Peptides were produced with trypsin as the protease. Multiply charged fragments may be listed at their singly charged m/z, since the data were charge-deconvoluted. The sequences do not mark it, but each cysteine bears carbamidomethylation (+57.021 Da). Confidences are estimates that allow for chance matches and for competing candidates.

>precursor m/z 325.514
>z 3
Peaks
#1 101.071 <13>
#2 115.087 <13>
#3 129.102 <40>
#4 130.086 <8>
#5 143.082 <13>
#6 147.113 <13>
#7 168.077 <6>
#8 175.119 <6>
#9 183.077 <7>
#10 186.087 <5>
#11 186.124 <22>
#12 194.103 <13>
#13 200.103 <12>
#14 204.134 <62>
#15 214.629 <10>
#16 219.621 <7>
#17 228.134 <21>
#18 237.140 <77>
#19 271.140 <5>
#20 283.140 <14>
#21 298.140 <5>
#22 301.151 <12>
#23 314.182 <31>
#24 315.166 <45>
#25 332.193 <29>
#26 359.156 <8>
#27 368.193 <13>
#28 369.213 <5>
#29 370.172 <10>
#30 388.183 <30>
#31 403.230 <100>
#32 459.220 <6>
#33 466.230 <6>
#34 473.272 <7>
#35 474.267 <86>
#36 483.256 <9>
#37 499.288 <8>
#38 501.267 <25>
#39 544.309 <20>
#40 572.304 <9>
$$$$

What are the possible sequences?
GKDSLAAQGK 0.99

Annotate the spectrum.
403.230: y4 | 474.267: y5 | 204.134: y2 | 315.166: y3-NH3 | 129.102: y1-H2O | 314.182: y3-H2O | 388.183: b4 | 332.193: y3 | 501.267: b5 | 186.124: b2 | 544.309: a6 | 283.140: b3-H2O | 147.113: y1 | 115.087: int AA-CO | 101.071: immonium Q | 143.082: int AA | 301.151: b3 | 200.103: int AQ | 370.172: b4-H2O | 483.256: b5-H2O | 572.304: b6 | 130.086: y1-NH3 | 473.272: a5 | 271.140: int AAQ | 186.087: int QG

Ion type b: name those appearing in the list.
b2, b3, b4, b5 and b6.

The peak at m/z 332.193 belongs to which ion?
m/z 332.193, ion y3, the last 3 residues (QGK), charge 1+.